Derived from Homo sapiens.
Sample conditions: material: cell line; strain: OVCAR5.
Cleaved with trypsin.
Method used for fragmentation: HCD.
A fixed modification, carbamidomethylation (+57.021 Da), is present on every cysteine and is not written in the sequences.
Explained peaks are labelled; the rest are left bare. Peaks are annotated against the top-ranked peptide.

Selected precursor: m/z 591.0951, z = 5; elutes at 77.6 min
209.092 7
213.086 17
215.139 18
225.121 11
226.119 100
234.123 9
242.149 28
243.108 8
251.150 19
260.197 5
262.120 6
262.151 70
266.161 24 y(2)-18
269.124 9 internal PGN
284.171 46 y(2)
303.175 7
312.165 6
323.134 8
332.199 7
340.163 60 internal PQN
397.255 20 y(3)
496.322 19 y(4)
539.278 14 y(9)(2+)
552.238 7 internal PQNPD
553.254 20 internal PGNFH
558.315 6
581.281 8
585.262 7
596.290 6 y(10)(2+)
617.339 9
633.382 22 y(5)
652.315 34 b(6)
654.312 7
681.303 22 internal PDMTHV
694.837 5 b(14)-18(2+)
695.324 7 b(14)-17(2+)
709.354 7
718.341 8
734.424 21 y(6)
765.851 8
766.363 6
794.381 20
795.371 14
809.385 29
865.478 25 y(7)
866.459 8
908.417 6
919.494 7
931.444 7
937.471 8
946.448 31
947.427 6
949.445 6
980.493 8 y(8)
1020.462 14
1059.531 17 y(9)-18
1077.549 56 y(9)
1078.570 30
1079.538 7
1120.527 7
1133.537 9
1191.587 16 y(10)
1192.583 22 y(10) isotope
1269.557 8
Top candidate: VPGNFHVSTHSATAQPQNPDMTHVIHK selected as M+1
P(correct): 0.85
PTMs: none
Chemical formula: C128H196N40O39S
Theoretical neutral mass: 2949.4304 Da
Explained intensity: 44%
Source protein: Endoplasmic reticulum-Golgi intermediate compartment protein 1 (ERGIC1, Q969X5)
Position in protein: 126-152
Organism: Homo sapiens